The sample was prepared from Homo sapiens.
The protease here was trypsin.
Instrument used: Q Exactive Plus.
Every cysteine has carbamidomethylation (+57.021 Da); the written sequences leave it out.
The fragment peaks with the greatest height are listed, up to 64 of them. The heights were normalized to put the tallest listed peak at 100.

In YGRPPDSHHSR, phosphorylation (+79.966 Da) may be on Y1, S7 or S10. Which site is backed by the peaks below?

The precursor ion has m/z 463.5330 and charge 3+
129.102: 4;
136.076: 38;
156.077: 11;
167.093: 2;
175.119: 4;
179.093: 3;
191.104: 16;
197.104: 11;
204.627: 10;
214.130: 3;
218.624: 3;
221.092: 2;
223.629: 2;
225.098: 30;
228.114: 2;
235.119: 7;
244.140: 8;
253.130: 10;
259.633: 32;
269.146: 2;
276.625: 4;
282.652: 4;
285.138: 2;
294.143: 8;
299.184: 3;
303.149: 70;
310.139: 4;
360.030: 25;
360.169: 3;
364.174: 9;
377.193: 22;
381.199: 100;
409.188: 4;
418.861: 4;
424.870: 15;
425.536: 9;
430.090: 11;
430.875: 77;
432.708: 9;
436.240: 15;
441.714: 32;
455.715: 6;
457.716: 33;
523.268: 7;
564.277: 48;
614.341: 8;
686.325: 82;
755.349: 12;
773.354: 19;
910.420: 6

S10 fits b8(2+) at 455.715, b7 at 773.354 and b8 at 910.420; the alternative, S7, fails to. Placement on S10 fits b3 at 377.193, b6 at 686.325 and b7 at 773.354; placement on Y1 does not. S10 carries the modification: YGRPPDSHHS(+79.97)R.

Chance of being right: 99%
Peak assignments:
* 175.12 = y1
* 221.09 = b2
* 377.19 = b3
* 686.33 = b6
* 773.35 = b7
* 910.42 = b8
* 455.72 = b8(2+)
* 244.14 = y2-H3PO4
* 381.20 = y3-H3PO4
* 191.10 = y3-H3PO4(2+)
* 259.63 = y4-H3PO4(2+)
* 303.15 = y5-H3PO4(2+)
* 409.19 = y7-H3PO4(2+)
* 457.72 = y8-H3PO4(2+)
* 564.28 = y10-H3PO4(2+)
* 360.17 = b3-NH3
* 755.35 = b7-H2O
* 430.88 = precursor-H3PO4(3+)
* 197.10 = internal SH-CO
* 214.13 = internal GR
* 225.10 = internal SH
* 310.14 = internal PPD
* 136.08 = Imm-Y